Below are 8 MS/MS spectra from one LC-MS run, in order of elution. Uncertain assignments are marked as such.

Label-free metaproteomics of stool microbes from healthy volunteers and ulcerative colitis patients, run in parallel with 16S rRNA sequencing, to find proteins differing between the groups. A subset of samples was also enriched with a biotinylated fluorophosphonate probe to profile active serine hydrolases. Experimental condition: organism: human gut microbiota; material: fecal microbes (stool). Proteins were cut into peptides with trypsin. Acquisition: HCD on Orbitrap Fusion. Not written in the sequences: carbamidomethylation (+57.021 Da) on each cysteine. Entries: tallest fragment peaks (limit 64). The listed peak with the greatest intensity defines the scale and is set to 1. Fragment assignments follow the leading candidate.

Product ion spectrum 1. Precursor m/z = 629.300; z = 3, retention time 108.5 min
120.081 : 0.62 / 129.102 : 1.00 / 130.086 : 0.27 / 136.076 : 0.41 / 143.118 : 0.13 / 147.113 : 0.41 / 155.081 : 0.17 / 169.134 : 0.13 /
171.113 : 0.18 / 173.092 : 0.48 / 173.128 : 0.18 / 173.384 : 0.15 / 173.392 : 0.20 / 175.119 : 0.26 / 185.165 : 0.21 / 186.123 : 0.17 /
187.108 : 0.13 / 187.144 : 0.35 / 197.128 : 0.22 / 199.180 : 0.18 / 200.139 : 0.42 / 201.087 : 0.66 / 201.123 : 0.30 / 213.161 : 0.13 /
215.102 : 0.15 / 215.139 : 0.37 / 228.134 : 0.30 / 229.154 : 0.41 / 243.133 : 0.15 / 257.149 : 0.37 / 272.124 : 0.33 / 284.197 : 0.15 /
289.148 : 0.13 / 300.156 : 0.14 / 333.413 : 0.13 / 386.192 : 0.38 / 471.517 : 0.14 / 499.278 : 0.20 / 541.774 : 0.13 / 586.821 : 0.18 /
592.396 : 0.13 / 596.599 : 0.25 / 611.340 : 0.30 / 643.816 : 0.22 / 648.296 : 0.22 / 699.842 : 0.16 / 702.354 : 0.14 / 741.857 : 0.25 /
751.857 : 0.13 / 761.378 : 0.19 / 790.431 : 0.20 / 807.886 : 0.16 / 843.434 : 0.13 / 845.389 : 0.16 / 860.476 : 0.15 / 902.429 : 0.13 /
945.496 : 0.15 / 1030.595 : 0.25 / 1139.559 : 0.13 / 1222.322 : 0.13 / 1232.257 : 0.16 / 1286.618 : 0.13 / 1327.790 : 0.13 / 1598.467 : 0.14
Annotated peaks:
175.119: y1
611.340: y4
541.774: y8 2+
1139.559: y9
1286.618: y10
643.816: y10 2+
807.886: y13 2+
201.087: b2
272.124: b3
173.092: a2
120.081: immonium F
Possible sequences:
* AEAAEQFGDEQVHIWR	90%
Chemical formula: C83H120N24O27 | Matched intensity: 23%

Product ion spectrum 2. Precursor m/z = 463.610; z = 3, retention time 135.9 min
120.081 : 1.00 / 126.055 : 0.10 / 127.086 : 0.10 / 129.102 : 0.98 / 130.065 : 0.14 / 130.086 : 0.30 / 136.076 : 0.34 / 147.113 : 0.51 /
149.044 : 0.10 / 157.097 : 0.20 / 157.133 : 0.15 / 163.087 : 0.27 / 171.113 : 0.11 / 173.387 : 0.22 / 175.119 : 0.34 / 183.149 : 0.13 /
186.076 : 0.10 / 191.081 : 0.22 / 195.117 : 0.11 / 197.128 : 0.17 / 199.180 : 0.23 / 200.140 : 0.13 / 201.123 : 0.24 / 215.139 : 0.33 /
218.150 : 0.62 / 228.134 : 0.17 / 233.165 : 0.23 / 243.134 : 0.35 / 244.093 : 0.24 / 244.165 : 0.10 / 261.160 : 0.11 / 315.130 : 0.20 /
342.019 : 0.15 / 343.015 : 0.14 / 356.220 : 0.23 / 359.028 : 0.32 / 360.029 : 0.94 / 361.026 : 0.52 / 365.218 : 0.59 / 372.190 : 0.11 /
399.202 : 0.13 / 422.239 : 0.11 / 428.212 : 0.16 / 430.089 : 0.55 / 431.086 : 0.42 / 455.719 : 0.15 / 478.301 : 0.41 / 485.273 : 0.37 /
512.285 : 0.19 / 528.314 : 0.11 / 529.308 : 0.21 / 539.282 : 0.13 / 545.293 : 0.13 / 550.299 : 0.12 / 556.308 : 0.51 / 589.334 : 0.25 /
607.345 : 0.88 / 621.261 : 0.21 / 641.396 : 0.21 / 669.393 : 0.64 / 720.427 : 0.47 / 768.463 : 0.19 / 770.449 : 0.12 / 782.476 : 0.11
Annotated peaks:
147.113: y1
218.150: y2
365.218: y3
478.301: y4
607.345: y5
720.427: y6
485.273: b4
556.308: b5
669.393: b6
782.476: b7
129.102: y1-H2O
130.086: y1-NH3
200.140: y2-H2O
201.123: y2-NH3
589.334: y5-H2O
539.282: b5-NH3
528.314: a5
641.396: a6
315.130: int(NEA)
356.220: int(LIE)
428.212: int(INEA)
120.081: immonium F
Possible sequences:
* KINEALIEIFAK	99%
Chemical formula: C65H109N15O18 | Matched intensity: 49%

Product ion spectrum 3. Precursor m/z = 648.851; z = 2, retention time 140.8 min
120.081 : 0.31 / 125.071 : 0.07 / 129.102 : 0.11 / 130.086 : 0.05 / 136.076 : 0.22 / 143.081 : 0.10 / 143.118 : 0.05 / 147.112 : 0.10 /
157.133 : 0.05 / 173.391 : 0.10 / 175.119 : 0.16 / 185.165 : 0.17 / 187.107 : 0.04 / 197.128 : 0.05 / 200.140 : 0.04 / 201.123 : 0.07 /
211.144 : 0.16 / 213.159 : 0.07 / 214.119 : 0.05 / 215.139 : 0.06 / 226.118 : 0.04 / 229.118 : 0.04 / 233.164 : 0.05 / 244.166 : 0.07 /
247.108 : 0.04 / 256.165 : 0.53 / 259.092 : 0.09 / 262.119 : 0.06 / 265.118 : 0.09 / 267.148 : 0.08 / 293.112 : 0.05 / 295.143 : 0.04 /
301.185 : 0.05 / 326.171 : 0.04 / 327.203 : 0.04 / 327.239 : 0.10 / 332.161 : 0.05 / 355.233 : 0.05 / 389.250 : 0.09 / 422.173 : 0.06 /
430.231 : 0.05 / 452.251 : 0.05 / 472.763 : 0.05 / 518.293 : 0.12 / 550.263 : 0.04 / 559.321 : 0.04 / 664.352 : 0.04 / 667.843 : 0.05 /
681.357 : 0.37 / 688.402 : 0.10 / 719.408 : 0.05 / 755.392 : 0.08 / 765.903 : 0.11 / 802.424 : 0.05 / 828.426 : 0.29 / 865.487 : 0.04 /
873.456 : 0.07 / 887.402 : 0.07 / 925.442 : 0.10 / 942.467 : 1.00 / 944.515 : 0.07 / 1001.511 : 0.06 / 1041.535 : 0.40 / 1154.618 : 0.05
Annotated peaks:
175.119: y1
389.250: y3
518.293: y4
681.357: y5
828.426: y6
942.467: y7
1041.535: y8
1154.618: y9
143.081: b2
256.165: b3
355.233: b4
925.442: y7-NH3
125.071: b2-H2O
452.251: b5-NH3
327.239: a4
185.165: int(LV-CO)
197.128: int(TL-H2O)
213.159: int(LV)
214.119: int(VN)
215.139: int(TL)
262.119: int(NF)
265.118: int(YE-CO)
293.112: int(YE)
327.203: int(LVN)
120.081: immonium F
136.076: immonium Y
Possible sequences:
* AALVNFYETLR	99%
Chemical formula: C60H93N15O17 | Matched intensity: 66%

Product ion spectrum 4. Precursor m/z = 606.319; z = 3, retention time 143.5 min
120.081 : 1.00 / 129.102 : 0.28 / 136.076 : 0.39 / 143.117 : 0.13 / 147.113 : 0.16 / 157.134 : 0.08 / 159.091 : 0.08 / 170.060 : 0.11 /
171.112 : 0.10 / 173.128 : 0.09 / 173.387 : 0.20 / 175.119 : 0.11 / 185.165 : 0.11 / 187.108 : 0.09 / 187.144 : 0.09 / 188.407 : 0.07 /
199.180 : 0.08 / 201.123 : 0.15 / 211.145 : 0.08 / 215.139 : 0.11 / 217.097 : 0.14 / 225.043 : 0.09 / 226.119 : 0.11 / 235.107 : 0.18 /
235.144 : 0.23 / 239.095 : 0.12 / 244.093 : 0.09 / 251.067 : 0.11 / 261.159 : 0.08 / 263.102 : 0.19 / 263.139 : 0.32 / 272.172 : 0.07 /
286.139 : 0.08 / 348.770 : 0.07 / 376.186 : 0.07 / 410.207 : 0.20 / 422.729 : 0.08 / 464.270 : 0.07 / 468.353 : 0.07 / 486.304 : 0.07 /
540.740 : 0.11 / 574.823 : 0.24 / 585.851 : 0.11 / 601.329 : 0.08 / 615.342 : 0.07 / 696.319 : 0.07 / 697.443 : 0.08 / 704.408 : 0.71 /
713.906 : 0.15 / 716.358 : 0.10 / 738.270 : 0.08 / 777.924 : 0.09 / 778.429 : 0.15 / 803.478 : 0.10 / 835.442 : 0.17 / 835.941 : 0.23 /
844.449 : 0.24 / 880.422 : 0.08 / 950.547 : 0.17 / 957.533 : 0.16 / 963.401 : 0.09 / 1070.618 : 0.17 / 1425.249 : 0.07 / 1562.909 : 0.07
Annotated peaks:
147.113: y1
486.304: y4
601.329: y5
716.358: y6
844.449: y7
422.729: y7 2+
957.533: y8
1070.618: y9
777.924: y14 2+
835.442: y15 2+
263.102: b2
129.102: y1-H2O
235.144: y4-NH3 2+
704.408: y13-H2O 2+
235.107: a2
120.081: immonium F
778.429: y14 2+ iso1
835.941: y15 2+ iso1
Possible sequences:
* FDENAAVIIKDDKNPK	99%
Chemical formula: C80H129N21O27 | Matched intensity: 45%

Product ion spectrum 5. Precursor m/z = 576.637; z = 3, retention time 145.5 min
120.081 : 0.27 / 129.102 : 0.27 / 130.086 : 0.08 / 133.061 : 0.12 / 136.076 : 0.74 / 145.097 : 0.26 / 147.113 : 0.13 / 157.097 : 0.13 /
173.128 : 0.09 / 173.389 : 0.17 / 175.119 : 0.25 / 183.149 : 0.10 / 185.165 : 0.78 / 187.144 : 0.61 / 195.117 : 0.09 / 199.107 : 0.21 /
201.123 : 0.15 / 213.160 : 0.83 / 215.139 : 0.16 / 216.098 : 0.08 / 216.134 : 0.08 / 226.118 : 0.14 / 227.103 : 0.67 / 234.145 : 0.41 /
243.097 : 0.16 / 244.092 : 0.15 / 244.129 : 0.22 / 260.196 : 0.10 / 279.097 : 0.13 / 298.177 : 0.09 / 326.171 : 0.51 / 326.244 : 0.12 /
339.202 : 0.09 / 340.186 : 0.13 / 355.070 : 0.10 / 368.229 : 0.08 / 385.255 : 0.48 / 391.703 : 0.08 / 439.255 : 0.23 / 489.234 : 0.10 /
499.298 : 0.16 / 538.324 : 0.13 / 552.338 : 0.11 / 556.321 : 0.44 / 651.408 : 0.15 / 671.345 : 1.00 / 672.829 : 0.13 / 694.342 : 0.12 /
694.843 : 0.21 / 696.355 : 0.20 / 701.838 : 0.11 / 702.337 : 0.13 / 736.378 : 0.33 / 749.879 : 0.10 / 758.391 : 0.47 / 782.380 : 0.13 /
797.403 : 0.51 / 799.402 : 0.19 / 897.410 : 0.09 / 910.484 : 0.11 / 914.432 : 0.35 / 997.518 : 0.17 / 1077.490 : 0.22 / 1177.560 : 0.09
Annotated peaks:
175.119: y1
385.255: y3
499.298: y4
556.321: y5
671.345: y6
799.402: y7
914.432: y8
1077.490: y9
701.838: y12 2+
213.160: b2
326.244: b3
552.338: b5
651.408: b6
368.229: y3-NH3
782.380: y7-NH3
897.410: y8-NH3
185.165: a2
199.107: int(PE-CO)
216.098: int(DQ-CO)
227.103: int(PE)
244.092: int(DQ)
279.097: int(YD)
326.171: int(PEV)
340.186: int(LPE)
439.255: int(VLPE)
489.234: int(PEVY)
136.076: immonium Y
702.337: y12 2+ iso1
Possible sequences:
* LVLPEVYDQDGNPLR	99%
Chemical formula: C77H122N20O25 | Matched intensity: 56%

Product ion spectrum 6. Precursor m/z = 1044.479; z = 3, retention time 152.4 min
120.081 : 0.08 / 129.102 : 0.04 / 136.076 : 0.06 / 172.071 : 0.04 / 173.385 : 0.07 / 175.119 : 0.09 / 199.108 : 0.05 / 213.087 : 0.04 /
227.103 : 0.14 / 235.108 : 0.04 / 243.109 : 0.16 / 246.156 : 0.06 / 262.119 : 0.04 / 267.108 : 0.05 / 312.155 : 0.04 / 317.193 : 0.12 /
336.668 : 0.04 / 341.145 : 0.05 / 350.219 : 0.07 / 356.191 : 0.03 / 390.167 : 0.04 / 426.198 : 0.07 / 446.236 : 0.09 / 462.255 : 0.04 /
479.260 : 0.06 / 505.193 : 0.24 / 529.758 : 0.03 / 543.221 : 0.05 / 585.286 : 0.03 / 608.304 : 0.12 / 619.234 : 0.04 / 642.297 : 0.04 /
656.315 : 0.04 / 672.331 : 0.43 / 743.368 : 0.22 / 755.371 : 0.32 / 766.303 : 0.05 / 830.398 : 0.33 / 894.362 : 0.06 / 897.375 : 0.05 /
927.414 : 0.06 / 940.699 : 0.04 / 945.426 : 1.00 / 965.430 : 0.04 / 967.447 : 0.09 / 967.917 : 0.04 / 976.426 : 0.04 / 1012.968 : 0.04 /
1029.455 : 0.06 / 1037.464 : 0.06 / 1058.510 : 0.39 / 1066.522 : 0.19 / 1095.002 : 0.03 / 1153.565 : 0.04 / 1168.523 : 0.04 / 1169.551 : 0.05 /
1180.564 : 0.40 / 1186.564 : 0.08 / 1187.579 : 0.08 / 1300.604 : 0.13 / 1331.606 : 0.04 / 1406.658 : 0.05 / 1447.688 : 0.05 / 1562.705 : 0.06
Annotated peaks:
175.119: y1
246.156: y2
317.193: y3
446.236: y4
672.331: y6
336.668: y6 2+
743.368: y7
830.398: y8
945.426: y9
1058.510: y10
529.758: y10 2+
1186.564: y11
1300.604: y12
1447.688: y13
1562.705: y14
976.426: y17 2+
350.219: b3
479.260: b4
608.304: b5
755.371: b6
967.447: b8
1066.522: b9
1180.564: b10
1406.658: b12
1037.464: b17 2+
927.414: y9-H2O
1169.551: y11-NH3
642.297: y12-NH3 2+
967.917: y17-NH3 2+
199.108: int(PE-CO)
213.087: int(PD)
227.103: int(PE)
243.109: int(NQ)
262.119: int(FN)
267.108: int(HE)
312.155: int(PDV)
341.145: int(NPE)
356.191: int(NQI)
390.167: int(PEY)
426.198: int(PDVN)
505.193: int(PEYD)
543.221: int(HEEF)
766.303: int(PEYDFN)
120.081: immonium F
136.076: immonium Y
Possible sequences:
* VLHEEFPDVNPEYDFNQIDSAPEEAAR	99%
Chemical formula: C138H199N35O49 | Matched intensity: 87%

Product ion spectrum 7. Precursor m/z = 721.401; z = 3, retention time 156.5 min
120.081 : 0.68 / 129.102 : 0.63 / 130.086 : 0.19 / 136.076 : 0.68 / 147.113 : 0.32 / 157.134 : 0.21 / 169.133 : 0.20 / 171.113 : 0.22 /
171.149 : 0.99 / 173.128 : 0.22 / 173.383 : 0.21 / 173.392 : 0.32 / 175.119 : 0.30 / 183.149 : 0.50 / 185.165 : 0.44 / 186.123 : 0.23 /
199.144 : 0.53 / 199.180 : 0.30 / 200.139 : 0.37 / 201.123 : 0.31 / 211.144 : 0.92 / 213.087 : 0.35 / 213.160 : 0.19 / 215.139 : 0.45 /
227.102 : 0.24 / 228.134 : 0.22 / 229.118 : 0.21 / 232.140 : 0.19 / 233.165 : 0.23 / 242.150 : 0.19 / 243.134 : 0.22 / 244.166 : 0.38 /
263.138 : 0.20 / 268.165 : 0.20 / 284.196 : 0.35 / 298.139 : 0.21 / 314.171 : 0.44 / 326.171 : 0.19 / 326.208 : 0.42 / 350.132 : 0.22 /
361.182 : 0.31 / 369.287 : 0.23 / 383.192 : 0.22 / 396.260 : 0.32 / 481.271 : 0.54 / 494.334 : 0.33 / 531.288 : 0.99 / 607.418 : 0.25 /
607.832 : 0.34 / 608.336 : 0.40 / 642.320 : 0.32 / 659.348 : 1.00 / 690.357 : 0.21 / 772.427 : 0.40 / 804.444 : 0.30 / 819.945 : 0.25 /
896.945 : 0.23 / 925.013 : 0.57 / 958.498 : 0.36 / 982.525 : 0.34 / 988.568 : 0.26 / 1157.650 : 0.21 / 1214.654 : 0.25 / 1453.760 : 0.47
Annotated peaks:
175.119: y1
232.140: y2
361.182: y3
531.288: y5
659.348: y6
772.427: y7
958.498: y9
1453.760: y14
819.945: y16 2+
925.013: y18 2+
982.525: y19 2+
199.144: b2
314.171: b3
642.320: y6-NH3
171.149: a2
228.134: int(GLG)
268.165: int(PLG)
326.171: int(DPL)
383.192: int(DPLG)
396.260: int(PLGK)
Possible sequences:
* VVDPLGKPIDGLGEIQGIEGR	50%
* VVDPLGKPLDGLGEIQGIEGR	50%

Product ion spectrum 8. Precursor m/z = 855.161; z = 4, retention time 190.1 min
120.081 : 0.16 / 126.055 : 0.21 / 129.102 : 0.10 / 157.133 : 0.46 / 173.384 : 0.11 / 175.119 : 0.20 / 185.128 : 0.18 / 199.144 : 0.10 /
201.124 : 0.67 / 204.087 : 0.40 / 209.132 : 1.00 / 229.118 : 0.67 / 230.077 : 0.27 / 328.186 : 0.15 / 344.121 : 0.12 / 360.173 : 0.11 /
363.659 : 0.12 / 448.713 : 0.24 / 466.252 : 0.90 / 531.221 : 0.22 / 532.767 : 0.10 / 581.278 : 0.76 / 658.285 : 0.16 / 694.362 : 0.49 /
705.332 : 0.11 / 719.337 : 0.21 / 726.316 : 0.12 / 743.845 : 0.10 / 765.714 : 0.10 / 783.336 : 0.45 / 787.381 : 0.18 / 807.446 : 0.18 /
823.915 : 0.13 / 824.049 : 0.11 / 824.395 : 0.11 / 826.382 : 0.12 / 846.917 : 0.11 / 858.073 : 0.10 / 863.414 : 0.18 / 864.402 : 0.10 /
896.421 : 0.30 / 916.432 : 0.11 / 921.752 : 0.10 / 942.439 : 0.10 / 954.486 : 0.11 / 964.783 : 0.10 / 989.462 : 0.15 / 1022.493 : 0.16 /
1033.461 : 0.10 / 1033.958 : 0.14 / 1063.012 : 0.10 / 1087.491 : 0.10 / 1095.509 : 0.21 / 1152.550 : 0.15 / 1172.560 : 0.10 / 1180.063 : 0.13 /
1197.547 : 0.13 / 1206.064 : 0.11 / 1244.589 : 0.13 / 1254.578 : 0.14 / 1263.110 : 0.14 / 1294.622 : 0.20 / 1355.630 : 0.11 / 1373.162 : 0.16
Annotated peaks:
175.119: y1
466.252: y4
581.278: y5
694.362: y6
807.446: y7
954.486: y8
1254.578: y11
1355.630: y12
1180.063: y21 2+
1244.589: y22 2+
185.128: b2
532.767: y9-H2O 2+
658.285: b6-NH3
157.133: a2
328.186: int(VVE)
344.121: int(NDN)
120.081: immonium F
Possible sequences:
* ALNDNFGVVEGLM[+15.9949]TTIHAYTGDQM[+15.9949]ILDGPHR	45%
* ALNDNFGVVEGLM[+15.9949]TTIHAYTGDQM[+15.9949]LLDGPHR	45%